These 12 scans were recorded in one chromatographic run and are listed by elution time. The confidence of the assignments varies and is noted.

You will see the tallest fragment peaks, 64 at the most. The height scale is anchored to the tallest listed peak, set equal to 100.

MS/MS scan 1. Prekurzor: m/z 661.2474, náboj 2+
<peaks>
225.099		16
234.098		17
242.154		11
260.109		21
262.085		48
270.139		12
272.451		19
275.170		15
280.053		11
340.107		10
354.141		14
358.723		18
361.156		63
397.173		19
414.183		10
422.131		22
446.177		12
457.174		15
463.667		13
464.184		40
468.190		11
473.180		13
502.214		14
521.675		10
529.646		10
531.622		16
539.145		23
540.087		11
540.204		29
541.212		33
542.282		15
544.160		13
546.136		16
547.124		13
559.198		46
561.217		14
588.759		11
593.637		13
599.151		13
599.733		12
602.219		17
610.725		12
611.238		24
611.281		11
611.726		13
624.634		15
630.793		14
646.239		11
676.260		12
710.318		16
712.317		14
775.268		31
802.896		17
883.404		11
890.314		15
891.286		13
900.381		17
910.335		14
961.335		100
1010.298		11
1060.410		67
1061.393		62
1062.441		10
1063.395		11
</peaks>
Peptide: TC(cam)VADESHAGC(cam)D (0.99)
Marked peaks: y9 961.34 | y10 1060.41 | b3 361.16 | b2 262.09 | y5 559.20 | y7 775.27 | y4 422.13 | int(ESH) 354.14 | y11++ 610.73 | b6 676.26 | b4-H2O 414.18

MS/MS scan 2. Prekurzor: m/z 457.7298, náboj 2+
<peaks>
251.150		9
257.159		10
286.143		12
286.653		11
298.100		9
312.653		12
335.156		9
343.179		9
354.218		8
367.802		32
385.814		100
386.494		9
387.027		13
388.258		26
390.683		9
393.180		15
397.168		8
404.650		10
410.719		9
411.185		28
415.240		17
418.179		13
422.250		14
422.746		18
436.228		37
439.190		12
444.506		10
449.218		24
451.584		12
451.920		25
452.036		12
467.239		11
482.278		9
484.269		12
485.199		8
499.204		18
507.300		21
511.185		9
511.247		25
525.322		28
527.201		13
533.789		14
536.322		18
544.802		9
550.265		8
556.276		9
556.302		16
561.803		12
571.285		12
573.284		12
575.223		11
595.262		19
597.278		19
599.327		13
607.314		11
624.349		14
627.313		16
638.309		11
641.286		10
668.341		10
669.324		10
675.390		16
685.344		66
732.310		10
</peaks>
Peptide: (carb)-SVC(cam)HLQK (0.75); alternatively something else (0.25)
Marked peaks: y5 685.34 | y4 525.32 | y3 388.26 | precursor-NH3++ 449.22 | b4 527.20 | y5++ 343.18

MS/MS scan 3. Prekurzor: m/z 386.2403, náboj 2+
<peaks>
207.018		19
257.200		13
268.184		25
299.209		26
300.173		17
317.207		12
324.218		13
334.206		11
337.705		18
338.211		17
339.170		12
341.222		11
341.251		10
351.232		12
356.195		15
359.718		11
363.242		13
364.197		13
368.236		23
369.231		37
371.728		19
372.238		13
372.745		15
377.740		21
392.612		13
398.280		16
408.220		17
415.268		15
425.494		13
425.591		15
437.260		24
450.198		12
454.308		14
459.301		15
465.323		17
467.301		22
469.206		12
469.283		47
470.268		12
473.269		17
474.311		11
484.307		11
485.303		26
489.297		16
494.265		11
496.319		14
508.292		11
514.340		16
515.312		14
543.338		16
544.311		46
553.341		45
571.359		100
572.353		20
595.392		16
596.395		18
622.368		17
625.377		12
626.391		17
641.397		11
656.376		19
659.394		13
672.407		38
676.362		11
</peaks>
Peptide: unassigned

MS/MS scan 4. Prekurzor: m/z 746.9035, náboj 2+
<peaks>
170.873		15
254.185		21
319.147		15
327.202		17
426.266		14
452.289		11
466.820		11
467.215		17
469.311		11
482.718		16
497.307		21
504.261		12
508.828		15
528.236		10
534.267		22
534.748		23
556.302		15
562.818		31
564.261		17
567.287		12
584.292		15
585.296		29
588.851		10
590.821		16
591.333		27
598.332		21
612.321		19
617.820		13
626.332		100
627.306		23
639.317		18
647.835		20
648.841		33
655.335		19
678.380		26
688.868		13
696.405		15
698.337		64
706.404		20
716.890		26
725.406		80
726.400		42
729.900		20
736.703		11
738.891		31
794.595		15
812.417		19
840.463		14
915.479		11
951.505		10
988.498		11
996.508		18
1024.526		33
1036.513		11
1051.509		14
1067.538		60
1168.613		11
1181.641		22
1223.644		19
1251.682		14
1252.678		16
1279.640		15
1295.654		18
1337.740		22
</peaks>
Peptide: VVAGVANALAHK(carb)YH (0.85); alternatively something else (0.15)
Marked peaks: y5 698.34 | y9 1067.54 | y4 627.31 | y9++ 534.27 | b13 1337.74 | b6 497.31 | y12++ 647.84 | y11++ 612.32 | y11 1223.64 | y12-NH3++ 639.32 | y8 996.51 | b4 327.20 | b5 426.27 | y13-NH3++ 688.87 | a6 469.31

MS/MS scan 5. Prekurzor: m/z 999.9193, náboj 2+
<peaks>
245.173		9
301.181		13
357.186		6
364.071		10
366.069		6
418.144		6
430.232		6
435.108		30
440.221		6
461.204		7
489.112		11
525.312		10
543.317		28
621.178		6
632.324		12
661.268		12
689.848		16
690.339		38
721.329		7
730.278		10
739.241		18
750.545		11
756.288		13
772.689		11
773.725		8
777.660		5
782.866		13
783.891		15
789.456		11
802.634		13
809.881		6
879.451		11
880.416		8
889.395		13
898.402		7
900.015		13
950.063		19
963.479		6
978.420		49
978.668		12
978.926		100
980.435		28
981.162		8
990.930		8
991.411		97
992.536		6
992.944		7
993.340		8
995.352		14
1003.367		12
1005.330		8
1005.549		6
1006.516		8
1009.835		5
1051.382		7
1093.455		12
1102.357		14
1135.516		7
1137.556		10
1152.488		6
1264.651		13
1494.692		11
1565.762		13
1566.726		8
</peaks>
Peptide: (carb)-C(cam)C(cam)AADDKEGC(cam)FVLEGPK (0.90)
Marked peaks: precursor-NH3++ 991.41 | b3 435.11 | y5 543.32 | y12++ 689.85 | y3 301.18 | y14++ 782.87 | y16-H2O++ 889.40 | y11++ 632.32 | y7 789.46 | b2 364.07 | y5-H2O 525.31 | precursor-H2O++ 990.93 | y9 1006.52 | b8 993.34 | y16++ 898.40 | y4 430.23 | b5 621.18 | y15-NH3++ 809.88

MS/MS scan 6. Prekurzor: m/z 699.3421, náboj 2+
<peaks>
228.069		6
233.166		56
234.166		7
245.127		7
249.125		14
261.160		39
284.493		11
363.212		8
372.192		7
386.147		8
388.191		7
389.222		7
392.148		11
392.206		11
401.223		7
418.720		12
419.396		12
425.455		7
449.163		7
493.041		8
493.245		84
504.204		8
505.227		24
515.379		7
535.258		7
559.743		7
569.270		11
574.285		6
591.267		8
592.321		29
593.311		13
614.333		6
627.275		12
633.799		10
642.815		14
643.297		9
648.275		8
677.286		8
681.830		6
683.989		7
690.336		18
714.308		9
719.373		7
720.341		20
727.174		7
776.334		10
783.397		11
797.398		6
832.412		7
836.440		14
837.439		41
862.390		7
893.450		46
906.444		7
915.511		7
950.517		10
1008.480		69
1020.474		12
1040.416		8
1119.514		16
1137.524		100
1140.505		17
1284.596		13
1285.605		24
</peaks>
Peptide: IFEN(deam)GPFVSC(cam)VK (0.99)
Marked peaks: y10 1137.52 | y4 493.25 | y9 1008.48 | a2 233.17 | y8 893.45 | b2 261.16 | y5 592.32 | b4 505.23 | precursor-H2O++ 690.34 | y10-H2O 1119.51 | y7 836.44 | y11 1284.60 | y7++ 418.72 | int(FEN(deam)) 392.15 | y10++ 569.27 | y11-H2O++ 633.80 | int(PF) 245.13 | b3-H2O 372.19

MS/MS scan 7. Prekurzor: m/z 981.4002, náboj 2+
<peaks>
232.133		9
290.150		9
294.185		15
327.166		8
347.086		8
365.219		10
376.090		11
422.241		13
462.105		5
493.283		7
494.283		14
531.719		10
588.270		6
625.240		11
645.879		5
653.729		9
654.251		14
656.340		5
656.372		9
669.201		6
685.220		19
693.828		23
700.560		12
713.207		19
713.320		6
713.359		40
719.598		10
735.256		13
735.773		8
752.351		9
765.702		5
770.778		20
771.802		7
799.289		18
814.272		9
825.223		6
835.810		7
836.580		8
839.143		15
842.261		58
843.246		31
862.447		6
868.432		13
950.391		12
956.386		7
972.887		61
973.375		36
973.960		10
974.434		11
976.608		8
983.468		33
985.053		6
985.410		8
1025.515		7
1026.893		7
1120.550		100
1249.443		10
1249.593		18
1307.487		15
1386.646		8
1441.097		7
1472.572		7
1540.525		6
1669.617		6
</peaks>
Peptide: C(pyrocam)AC(cam)SNHEPYFGYAGAFK (0.70); alternatively something else (0.30)
Marked peaks: y10 1120.55 | precursor-NH3++ 972.89 | b7 842.26 | y7 713.36 | y12++ 693.83 | b13++ 770.78 | b6 713.21 | a6 685.22 | y11 1249.59 | b14++ 799.29 | y2 294.19 | y4 422.24 | b12++ 735.26 | b10 1249.44 | y3 365.22 | b11++ 653.73 | a3 347.09 | y12 1386.65 | y5 493.28 | b7-NH3 825.22 | b4 462.11 | y6 656.34

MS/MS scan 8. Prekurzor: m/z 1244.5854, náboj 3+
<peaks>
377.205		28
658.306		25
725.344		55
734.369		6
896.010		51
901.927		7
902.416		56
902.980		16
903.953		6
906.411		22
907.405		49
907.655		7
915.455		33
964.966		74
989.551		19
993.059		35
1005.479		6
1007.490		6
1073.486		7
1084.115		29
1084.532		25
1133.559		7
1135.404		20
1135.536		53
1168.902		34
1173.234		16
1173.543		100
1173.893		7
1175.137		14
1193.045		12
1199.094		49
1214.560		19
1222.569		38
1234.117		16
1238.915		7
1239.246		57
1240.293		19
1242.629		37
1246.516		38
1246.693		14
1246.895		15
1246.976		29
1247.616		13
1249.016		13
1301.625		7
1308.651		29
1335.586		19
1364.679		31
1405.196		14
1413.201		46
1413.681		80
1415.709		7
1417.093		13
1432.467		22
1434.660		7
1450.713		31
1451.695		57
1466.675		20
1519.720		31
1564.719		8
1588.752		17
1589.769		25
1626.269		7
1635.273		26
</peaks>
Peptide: TLNPEYLGQDGVQREEVPAADLSDQVPDTESETK with an M+1 precursor (0.30); alternatively TLN(deam)PEYLGQDGVQREEVPAADLSDQVPDTESETK (0.30); alternatively TLNPEYLGQDGVQREEVPAADLSDQ(deam)VPDTESETK (0.10); alternatively something else (0.30)
Marked peaks (top candidate): y26-NH3++ 1413.68 | b17++ 964.97 | b26++ 1413.20 | y22++ 1222.57 | b16++ 915.46 | y3 377.21 | b20++ 1084.53 | y8 906.41 | y12 1335.59 | y29++ 1588.75 | y17++ 901.93 | y10 1133.56 | b13 1415.71 | y9 1005.48

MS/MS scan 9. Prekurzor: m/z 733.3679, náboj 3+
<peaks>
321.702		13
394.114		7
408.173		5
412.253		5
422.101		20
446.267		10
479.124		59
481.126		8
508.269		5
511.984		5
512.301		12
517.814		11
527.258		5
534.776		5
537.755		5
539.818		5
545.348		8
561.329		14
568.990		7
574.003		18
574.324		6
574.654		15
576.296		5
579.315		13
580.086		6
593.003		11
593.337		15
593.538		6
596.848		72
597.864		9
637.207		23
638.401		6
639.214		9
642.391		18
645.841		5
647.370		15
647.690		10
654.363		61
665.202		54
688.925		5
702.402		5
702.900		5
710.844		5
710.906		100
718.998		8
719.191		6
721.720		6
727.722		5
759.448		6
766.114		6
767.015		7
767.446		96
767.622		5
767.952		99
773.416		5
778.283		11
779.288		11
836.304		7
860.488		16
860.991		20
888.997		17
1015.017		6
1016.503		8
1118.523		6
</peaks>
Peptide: C(pyrocam)DYGWLLDASVRHPVTVAR (0.70); alternatively something else (0.30)
Marked peaks: y13++ 710.91 | y14++ M+1 767.95 | y14++ 767.45 | y11++ 596.85 | y12++ 654.36 | b4 479.12 | b5 665.20 | a5 637.21 | y15++ M+1 860.99 | b3 422.10 | y6 642.39 | y16++ 889.00 | y15++ 860.49 | y16+++ M+1 593.34 | y10++ 561.33 | y6++ 321.70 | y9++ 517.81 | b6 M+1 779.29 | b6 778.28 | y16+++ 593.00 | y4 446.27 | y5 545.35 | y12-NH3++ 645.84

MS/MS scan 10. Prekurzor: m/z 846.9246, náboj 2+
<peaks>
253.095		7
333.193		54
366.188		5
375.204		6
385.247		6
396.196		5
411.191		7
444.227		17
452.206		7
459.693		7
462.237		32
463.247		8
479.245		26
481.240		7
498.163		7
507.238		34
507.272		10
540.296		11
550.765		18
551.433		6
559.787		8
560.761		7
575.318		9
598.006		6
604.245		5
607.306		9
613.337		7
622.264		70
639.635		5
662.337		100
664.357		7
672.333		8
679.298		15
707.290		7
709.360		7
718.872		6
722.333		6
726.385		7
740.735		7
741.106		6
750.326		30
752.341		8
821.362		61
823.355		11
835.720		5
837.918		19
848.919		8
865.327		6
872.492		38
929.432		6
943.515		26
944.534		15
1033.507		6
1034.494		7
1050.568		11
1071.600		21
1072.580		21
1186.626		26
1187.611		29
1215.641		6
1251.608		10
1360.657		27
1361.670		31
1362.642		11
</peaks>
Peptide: C(pyrocam)LIHDGAAPISLEWK (0.75); alternatively something else (0.25)
Marked peaks: y12++ 662.34 | b5 622.26 | b8 821.36 | y2 333.19 | y7 872.49 | b4 507.24 | y3 462.24 | b13 M+1 1361.67 | b7 750.33 | b13 1360.66 | a4 479.25 | y11 1186.63 | y8 943.52 | y10 1071.60 | precursor-H2O++ 837.92 | b11-H2O++ 550.77 | y3-H2O 444.23 | b6 679.30 | y4 575.32 | b12-H2O++ 607.31 | int(PISLEW) 726.39 | int(HD) 253.10 | b8++ 411.19 | y13++ 718.87 | a7 722.33 | b5-H2O 604.25

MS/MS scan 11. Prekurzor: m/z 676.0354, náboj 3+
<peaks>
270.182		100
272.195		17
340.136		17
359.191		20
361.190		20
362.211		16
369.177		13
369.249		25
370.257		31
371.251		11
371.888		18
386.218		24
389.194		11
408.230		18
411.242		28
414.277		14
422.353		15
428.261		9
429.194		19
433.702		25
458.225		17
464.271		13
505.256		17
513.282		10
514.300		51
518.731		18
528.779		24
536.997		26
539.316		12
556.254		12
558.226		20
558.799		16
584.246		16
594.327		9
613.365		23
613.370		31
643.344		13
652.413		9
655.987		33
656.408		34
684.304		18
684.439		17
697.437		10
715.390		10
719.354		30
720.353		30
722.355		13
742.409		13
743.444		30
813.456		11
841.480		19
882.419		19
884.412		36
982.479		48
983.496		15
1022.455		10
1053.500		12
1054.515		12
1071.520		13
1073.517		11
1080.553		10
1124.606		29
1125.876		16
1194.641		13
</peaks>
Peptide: C(pyrocam)TLAEKLGGSAVISLEGKPL (0.35); alternatively something else (0.65)
Marked peaks: b10-H2O 982.48 | y6 656.41 | y7 743.44 | b5 558.23 | b4 429.19 | b3-H2O 340.14 | y4 414.28 | b11 1071.52 | b15++ 742.41 | b11-H2O 1053.50 | b11-NH3 1054.52

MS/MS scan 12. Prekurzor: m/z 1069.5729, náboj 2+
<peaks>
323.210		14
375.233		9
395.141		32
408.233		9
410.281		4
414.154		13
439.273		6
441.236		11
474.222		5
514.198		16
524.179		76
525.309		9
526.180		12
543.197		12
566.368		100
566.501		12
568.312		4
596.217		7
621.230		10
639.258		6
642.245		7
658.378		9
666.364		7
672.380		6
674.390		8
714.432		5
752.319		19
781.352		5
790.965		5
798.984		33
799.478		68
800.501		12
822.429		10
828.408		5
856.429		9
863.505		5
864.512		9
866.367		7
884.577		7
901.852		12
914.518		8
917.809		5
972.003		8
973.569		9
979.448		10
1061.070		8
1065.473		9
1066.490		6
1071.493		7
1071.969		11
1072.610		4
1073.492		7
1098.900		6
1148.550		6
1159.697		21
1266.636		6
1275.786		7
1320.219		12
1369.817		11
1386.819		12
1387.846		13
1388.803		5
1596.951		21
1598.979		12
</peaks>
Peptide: C(pyrocam)PATEPLGGLSVFIFPPKPK (0.35); alternatively something else (0.65)
Marked peaks: y5 566.37 | b5-H2O 524.18 | y15++ 798.98 | b4-H2O 395.14 | y15 1596.95 | y10 1159.70 | b7 752.32 | int(PPK) 323.21 | y13 1386.82 | int(TEPL) 441.24 | b6-H2O 621.23 | b10 979.45 | y8 973.57 | precursor-NH3++ 1061.07 | b9 866.37 | b11 1066.49 | y16++ 863.51

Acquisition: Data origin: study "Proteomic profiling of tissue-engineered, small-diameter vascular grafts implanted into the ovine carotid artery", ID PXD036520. Origin (species): Ovis aries. Protease used: trypsin. Acquired on timsTOF Pro.